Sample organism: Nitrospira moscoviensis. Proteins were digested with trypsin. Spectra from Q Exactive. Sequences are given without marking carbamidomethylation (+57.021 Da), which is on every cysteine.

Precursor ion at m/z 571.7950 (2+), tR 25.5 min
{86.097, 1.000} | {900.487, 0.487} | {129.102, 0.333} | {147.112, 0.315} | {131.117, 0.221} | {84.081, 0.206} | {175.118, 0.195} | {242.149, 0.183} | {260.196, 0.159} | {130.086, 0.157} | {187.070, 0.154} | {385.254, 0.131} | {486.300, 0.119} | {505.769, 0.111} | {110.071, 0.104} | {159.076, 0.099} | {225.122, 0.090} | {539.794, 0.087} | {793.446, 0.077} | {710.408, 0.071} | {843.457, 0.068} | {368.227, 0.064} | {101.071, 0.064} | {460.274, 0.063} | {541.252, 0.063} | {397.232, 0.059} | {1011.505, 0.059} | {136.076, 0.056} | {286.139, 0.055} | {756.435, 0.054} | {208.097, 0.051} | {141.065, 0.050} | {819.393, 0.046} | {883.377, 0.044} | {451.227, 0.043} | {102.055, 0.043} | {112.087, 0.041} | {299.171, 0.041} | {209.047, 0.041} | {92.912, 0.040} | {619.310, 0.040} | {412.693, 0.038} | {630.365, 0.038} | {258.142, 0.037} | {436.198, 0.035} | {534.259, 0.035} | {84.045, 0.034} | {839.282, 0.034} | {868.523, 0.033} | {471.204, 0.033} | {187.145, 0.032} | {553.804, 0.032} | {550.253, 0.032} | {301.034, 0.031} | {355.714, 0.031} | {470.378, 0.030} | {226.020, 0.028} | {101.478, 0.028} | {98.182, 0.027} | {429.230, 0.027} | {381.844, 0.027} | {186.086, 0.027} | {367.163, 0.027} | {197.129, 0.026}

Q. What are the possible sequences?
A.
1. GEVM(+15.99)HLAELK	99%

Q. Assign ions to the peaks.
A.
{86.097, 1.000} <L/I immonium> | {900.487, 0.487} <?> | {129.102, 0.333} <y1-H2O> | {147.112, 0.315} <y1> | {131.117, 0.221} <?> | {84.081, 0.206} <K-NH3 immonium> | {175.118, 0.195} <?> | {242.149, 0.183} <?> | {260.196, 0.159} <y2> | {130.086, 0.157} <y1-NH3> | {187.070, 0.154} <b2> | {385.254, 0.131} <?> | {486.300, 0.119} <?> | {505.769, 0.111} <?> | {110.071, 0.104} <H immonium> | {159.076, 0.099} <a2> | {225.122, 0.090} <?> | {539.794, 0.087} <prec-CH4SO²⁺> | {793.446, 0.077} <?> | {710.408, 0.071} <?> | {843.457, 0.068} <?> | {368.227, 0.064} <?> | {101.071, 0.064} <?> | {460.274, 0.063} <y4> | {541.252, 0.063} <?> | {397.232, 0.059} <y7-CH4SO²⁺> | {1011.505, 0.059} <?> | {136.076, 0.056} <?> | {286.139, 0.055} <b3> | {756.435, 0.054} <?> | {208.097, 0.051} <?> | {141.065, 0.050} <?> | {819.393, 0.046} <b8-CH4SO> | {883.377, 0.044} <?> | {451.227, 0.043} <internal HLAE> | {102.055, 0.043} <E immonium> | {112.087, 0.041} <?> | {299.171, 0.041} <?> | {209.047, 0.041} <?> | {92.912, 0.040} <?> | {619.310, 0.040} <?> | {412.693, 0.038} <?> | {630.365, 0.038} <?> | {258.142, 0.037} <a3> | {436.198, 0.035} <?> | {534.259, 0.035} <?> | {84.045, 0.034} <E-H2O immonium> | {839.282, 0.034} <?> | {868.523, 0.033} <?> | {471.204, 0.033} <?> | {187.145, 0.032} <?> | {553.804, 0.032} <?> | {550.253, 0.032} <?> | {301.034, 0.031} <?> | {355.714, 0.031} <y6²⁺> | {470.378, 0.030} <?> | {226.020, 0.028} <?> | {101.478, 0.028} <?> | {98.182, 0.027} <?> | {429.230, 0.027} <y7²⁺> | {381.844, 0.027} <?> | {186.086, 0.027} <?> | {367.163, 0.027} <?> | {197.129, 0.026} <?>
Likely also present: IQGSGNVTPLR, charge 2, m/z 571.32; its peaks: y1 = 175.118; b2 = 242.149; b3 = 299.171; y3 = 385.254; y4 = 486.300; y7 = 756.435; y9 = 900.487